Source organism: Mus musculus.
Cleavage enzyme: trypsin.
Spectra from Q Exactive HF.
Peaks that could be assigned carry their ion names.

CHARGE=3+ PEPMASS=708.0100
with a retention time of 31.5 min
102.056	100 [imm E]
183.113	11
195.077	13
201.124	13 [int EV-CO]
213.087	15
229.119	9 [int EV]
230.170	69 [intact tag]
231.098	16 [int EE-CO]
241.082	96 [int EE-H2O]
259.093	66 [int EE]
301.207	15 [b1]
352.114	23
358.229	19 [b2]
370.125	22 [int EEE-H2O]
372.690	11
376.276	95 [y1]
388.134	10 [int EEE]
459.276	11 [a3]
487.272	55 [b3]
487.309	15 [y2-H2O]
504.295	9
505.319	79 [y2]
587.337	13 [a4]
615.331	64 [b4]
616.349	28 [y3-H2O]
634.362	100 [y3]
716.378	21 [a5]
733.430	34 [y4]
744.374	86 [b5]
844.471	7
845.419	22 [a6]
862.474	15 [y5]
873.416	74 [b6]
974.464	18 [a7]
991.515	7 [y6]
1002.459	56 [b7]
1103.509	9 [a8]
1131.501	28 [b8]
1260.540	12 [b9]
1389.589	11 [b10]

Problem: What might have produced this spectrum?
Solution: (+229.16)-AGEQEEEEEEVEEK(+229.16)
Probability: 0.99

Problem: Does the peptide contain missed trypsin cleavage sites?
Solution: Count: 0.

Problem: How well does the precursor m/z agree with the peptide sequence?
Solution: The calculated value is m/z 708.0074, and the resulting error is +3.7 ppm.

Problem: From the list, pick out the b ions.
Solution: b1, b2, b3, b4, b5, b6, b7, b8, b9 and b10.

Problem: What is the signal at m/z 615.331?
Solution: m/z 615.331 = b4; the first 4 residues (AGEQ), charge 1+.